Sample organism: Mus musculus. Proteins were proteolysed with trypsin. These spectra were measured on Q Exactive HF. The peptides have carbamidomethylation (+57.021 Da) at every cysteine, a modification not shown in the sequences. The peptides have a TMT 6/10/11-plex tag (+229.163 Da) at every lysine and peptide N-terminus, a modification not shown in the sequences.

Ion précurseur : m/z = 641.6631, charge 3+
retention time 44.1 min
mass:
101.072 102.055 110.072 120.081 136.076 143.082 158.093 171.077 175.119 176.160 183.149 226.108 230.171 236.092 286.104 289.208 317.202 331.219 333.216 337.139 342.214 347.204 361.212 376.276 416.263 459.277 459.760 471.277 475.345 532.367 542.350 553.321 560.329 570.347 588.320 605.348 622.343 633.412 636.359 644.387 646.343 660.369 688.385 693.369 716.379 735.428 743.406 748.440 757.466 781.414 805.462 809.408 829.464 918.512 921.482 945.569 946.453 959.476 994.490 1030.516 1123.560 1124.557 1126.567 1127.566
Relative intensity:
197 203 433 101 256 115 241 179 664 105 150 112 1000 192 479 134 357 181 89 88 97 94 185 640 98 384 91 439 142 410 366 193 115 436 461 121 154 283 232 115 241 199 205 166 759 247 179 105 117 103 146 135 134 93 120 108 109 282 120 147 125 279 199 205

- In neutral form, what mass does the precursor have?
  1921.967 Da, the result of (m/z minus 1.00728) times 3.

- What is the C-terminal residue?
  R, arginine.

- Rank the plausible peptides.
  TQEQLASEM[+15.9949]AELTAR
Confidence in the match: very high
Also possible: none

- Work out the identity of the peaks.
  175.119: y1
347.204: y3
660.369: y6
331.219: b1
459.277: b2
588.320: b3
716.379: b4
829.464: b5
158.093: y1-NH3
743.406: y7-CH4SO
959.476: y9-CH4SO
1030.516: y10-CH4SO
560.329: a3
688.385: a4
101.072: imm. Q
102.055: imm. E
230.171: cleaved tag
Apparently also in the isolation window: MVEGYQGLR [z=2] - b4 646.343, y6 693.369, b5 809.408, y8 921.482, b7 994.490